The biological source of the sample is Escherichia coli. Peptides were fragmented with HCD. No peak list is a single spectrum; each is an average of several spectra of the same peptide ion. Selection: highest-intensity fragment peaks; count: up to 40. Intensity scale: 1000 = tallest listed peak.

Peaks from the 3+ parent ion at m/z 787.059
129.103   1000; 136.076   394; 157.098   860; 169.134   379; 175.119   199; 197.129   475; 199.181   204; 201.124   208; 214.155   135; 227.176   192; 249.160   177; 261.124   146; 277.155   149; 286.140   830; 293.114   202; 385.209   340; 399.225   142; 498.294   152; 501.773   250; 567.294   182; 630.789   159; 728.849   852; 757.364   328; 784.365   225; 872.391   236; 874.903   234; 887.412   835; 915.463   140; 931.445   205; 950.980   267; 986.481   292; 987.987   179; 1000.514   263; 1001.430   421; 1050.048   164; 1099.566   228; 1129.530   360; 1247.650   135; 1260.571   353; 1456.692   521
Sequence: GVEVIIYEPVMKEDSFFNSR [secure]
Modified residues: none; Formula: C107H163N25O33S; Calculated mass: 2358.1566 Da; Share of listed intensity explained: 74%; From protein: UDP-glucose 6-dehydrogenase (ugd, P76373); Residues: 329-348; Taxon: Escherichia coli
Peaks accounted for:
mz,ion
175.119,y1 +R
757.364,y6
872.391,y7 +D
1001.430,y8 +E
1129.530,y9 +K
1260.571,y10 +M
630.789,y10++
1456.692,y12 +PV
728.849,y12++
874.903,y14++ +YE
931.445,y15++ +I
987.987,y16++ +I
157.098,b2 +GV
286.140,b3 +E
385.209,b4 +V
498.294,b5 +I
784.365,y13-H2O++
129.103,a2
169.134,PV-CO internal
197.129,PV internal
199.181,II-CO internal
227.176,II internal
249.160,IY-CO internal
277.155,IY internal
293.114,YE internal
136.076,imm(Y)